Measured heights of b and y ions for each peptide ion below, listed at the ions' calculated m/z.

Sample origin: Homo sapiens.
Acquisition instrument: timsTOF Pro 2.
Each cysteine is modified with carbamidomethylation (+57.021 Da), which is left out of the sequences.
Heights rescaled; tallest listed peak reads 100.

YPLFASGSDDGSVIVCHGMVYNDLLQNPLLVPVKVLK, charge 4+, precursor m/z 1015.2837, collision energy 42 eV
(1105.771) 100 = y10
(1219.814) 87 = y11
(521.276) 76 = b4
(610.410) 73 = y11++
(260.197) 62 = y2
(1197.506) 56 = b12
(1296.574) 49 = b13
(1420.157) 48 = b26++
(931.923) 45 = b18++
(683.481) 42 = y6
(1243.044) 36 = b23++
(895.634) 35 = y8
(261.123) 31 = b2
(487.360) 31 = y4
(553.389) 29 = y10++
(1275.700) 29 = y22++
(374.207) 26 = b3
(845.037) 26 = y15++
(1299.586) 26 = b24++
(1356.128) 26 = b25++
(1046.977) 22 = b20++
(736.366) 13 = b7
(592.313) 12 = b5
(674.440) 12 = y12++
(782.550) 11 = y7
(1477.178) 11 = b27++

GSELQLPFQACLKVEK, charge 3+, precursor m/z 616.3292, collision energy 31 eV
(610.329) 100 = y10++
(1219.650) 62 = y10
(274.103) 56 = b3
(666.871) 37 = y11++
(276.155) 34 = y2
(424.239) 33 = y7++
(488.268) 33 = y8++
(787.442) 28 = y13++
(847.471) 25 = y7
(1122.598) 25 = y9
(776.433) 18 = y6
(375.224) 17 = y3
(503.319) 16 = y4
(387.187) 15 = b4
(730.900) 15 = y12++
(561.802) 14 = y9++
(628.330) 14 = b6
(975.529) 13 = y8
(616.403) 7 = y5

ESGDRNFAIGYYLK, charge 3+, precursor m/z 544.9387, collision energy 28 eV
(643.345) 100 = y5
(756.429) 57 = y6
(487.771) 43 = y8++
(260.197) 41 = y2
(622.843) 34 = y10++
(545.231) 30 = b5
(586.324) 30 = y4
(877.380) 30 = b8
(806.343) 23 = b7
(708.867) 21 = y12++
(378.718) 20 = y6++
(974.535) 16 = y8
(293.665) 16 = y4++
(827.466) 14 = y7
(423.260) 6 = y3
(752.383) 6 = y13++
(1047.485) 6 = b10